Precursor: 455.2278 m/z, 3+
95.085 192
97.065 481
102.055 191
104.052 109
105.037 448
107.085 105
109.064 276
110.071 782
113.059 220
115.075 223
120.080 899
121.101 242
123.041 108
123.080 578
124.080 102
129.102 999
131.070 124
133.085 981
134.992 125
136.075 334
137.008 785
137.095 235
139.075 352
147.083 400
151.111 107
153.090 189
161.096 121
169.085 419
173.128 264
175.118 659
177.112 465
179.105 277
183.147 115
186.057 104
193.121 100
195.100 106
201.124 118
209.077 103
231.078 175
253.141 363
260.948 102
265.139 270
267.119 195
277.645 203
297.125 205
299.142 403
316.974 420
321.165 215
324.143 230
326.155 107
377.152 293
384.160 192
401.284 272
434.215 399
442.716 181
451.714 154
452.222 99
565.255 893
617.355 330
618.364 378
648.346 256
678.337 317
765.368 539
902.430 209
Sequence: KFWHSIMMQR (probable, 90%)
Mods: none
Calculated monoisotopic mass: 1362.6689 Da
Mass error: -5.4 ppm
Cleavages seen: 6 of 9
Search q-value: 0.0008
Protein: Coiled-coil-helix-coiled-coil-helix domain-containing protein 7 (EGK_18967, A0A8J8XBM9)
Residues: 74-83
Organism: Macaca mulatta
Neutral mass: 1362.662 Da
Stretches of unproven order: K1-W3, M8-Q9
Matched peaks: imm(F) (120.080); y4 (565.255); imm(H) (110.071); y1 (175.118); y6 (765.368); y3 (434.215); y5 (678.337); y7 (902.430); y7-18^2+ (442.716); y7^2+ (451.714); imm(M) (104.052)

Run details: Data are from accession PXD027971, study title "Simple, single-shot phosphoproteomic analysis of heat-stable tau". Species in the dataset: Macaca mulatta and Rattus norvegicus. Proteins were proteolysed with trypsin. Acquisition instrument: Q Exactive.